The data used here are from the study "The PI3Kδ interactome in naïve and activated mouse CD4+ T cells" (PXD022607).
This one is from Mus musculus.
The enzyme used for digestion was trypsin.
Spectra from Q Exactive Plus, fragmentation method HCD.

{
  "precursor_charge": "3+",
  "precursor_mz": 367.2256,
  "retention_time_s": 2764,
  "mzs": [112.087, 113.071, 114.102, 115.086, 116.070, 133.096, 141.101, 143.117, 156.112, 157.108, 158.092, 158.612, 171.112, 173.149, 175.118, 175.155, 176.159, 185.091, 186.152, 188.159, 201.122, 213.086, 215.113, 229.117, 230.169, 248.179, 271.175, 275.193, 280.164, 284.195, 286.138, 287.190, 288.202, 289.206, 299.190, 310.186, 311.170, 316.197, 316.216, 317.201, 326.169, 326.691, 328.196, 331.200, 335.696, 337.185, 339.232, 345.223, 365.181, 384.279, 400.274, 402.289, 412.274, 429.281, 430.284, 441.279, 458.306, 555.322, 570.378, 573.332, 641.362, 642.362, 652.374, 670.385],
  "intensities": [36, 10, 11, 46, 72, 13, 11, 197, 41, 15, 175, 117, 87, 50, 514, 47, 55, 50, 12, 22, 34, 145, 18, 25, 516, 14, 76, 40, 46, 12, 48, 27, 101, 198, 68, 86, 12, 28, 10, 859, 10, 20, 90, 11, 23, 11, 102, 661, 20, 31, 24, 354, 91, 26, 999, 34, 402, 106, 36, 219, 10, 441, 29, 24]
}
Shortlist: {"(+229.16)-SLPDLGLR": "confident, 99%"}
PTMs: a TMT 6/10/11-plex tag on the N-terminus; Chemical formula: C46[13C]4H87N12[15N]O14; Theoretical neutral mass: 1098.6600 Da; Precursor mass error: -4.6 ppm; Intensity explained: 85%; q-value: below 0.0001; Precursor neutral mass: 1098.655 Da
Peak labels: b2 = 430.284, b1 = 317.201, y3 = 345.223, tag ion = 230.169, y1 = 175.118, b4 = 642.362, y4 = 458.306, a2 = 402.289, y5 = 573.332, a1 = 289.206, LG-CO internal = 143.117, y1-NH3 = 158.092, PD internal = 213.086, y5-H2O = 555.322, y2 = 288.202, b2-H2O = 412.274, y3-NH3 = 328.196, LG internal = 171.112, y2-NH3 = 271.175, PD-CO internal = 185.091, DLG internal = 286.138, Imm-R-NH3 = 112.087, DL-CO internal = 201.122, y4-NH3 = 441.279, y6-H2O = 652.374, DL internal = 229.117, y6 = 670.385, y6 2+ = 335.696, y6-H2O 2+ = 326.691, y1-H2O = 157.108, LGL internal = 284.195, LPD internal = 326.169